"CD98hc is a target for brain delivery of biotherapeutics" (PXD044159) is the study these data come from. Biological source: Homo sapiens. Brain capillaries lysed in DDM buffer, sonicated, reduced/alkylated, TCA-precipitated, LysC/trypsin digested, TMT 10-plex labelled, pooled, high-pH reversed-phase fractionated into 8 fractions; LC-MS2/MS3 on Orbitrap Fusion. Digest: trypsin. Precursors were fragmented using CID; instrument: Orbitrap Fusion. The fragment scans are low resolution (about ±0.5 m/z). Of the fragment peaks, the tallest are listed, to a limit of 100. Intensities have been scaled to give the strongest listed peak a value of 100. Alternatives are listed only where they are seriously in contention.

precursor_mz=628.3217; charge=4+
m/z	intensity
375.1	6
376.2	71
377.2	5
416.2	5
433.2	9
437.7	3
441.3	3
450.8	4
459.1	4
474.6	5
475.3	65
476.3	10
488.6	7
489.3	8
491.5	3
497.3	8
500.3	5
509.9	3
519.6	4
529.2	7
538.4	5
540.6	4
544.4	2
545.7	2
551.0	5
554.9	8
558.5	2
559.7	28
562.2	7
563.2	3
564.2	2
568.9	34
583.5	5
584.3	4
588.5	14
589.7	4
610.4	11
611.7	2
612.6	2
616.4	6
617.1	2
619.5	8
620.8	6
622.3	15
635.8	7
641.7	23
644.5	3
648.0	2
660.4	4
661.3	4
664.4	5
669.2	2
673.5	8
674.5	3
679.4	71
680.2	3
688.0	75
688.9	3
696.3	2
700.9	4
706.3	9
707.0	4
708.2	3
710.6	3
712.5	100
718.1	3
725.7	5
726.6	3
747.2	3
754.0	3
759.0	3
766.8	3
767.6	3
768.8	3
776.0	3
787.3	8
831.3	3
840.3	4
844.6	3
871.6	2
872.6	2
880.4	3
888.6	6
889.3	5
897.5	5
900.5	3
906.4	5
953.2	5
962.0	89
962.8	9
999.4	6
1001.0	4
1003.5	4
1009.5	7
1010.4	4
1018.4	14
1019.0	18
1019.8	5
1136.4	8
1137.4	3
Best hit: AAHVFFTDSC(cam)PDALFNELVK(tmt) (very high)
Elemental formula: C112[13C]4H173N26[15N]O33S | Monoisotopic mass: 2509.2514 Da | Mass error: +2.5 ppm | Bonds covered: 4 of 19 | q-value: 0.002 | Protein match: Syntaxin-binding protein 1 (STXBP1, P61764) | Location: 101-120 | Order taken from the database: A1-C10, P11-E17
Ion assignments:
y1: 376.2
y2: 475.3
y3: 588.5
y10++: 688.0
b10: 1136.4
b10++: 568.9
b17++: 962.0
b18++: 1018.4
b10-H2O++: 559.7
y1 isotope: 377.2
y2 isotope: 476.3
y3 isotope: 589.7
b10 isotope: 1137.4